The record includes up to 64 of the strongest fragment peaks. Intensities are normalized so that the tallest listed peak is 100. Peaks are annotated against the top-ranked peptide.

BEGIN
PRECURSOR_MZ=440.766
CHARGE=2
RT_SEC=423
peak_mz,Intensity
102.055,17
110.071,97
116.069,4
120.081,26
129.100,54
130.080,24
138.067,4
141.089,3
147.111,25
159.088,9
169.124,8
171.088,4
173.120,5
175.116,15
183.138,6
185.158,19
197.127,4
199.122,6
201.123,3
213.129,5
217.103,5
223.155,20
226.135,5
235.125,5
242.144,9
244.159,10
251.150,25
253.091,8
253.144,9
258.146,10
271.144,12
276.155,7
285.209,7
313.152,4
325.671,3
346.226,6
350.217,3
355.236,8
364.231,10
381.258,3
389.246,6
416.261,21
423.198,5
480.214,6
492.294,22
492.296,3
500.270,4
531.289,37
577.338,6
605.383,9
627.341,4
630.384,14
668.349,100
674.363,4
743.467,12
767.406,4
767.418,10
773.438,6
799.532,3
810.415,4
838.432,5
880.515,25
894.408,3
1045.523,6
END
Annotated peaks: 147.111: y(1) | 276.155: y(2) | 389.246: y(3) | 630.384: y(5) | 743.467: y(6) | 251.150: b(2) | 364.231: b(3) | 492.294: b(4) | 605.383: b(5) | 258.146: y(2)-18 | 500.270: y(4)-17 | 346.226: b(3)-18 | 223.155: a(2) | 355.236: int(LIQ) | 102.055: immonium E | 110.071: immonium H
Shortlist:
  HLIQIEK - very high
Calculated mass: 879.5178 Da; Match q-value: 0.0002; Order taken from the database: none

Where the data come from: Enzymatic digestion was performed using trypsin.